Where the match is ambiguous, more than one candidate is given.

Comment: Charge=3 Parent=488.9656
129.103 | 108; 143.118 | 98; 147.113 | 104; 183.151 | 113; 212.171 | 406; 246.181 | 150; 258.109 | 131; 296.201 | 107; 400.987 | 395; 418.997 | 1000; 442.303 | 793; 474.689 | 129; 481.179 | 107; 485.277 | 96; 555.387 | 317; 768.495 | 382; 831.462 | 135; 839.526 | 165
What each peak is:
129.103 → y1-H2O
147.113 → y1
246.181 → y2
258.109 → internal AEG
442.303 → y4
555.387 → y5
768.495 → y8
839.526 → y9
Putative peptide: AAAEGLLAGGVLPVVK
Confidence in the match: strong
Not ruled out: none
PTMs: none
Elemental formula: C67H117N17O19
Monoisotopic mass: 1463.8712 Da
Share of listed intensity explained: 45%
Cleavages seen: 6 of 15
Protein match: beta-N-acetylhexosaminidase (BruAb1_0891, Q57DM8)
Residues: 157-172
Organism: Brucella abortus
Precursor neutral mass: 1463.875 Da
Order taken from the database: A1-L7, G9-V11, P13-V14

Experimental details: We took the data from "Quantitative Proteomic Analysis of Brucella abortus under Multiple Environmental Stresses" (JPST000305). Species: Brucella abortus. Conditions of this sample: strain: 104-M; material: cells. Enzyme used for proteolysis: trypsin. Acquired on Q Exactive.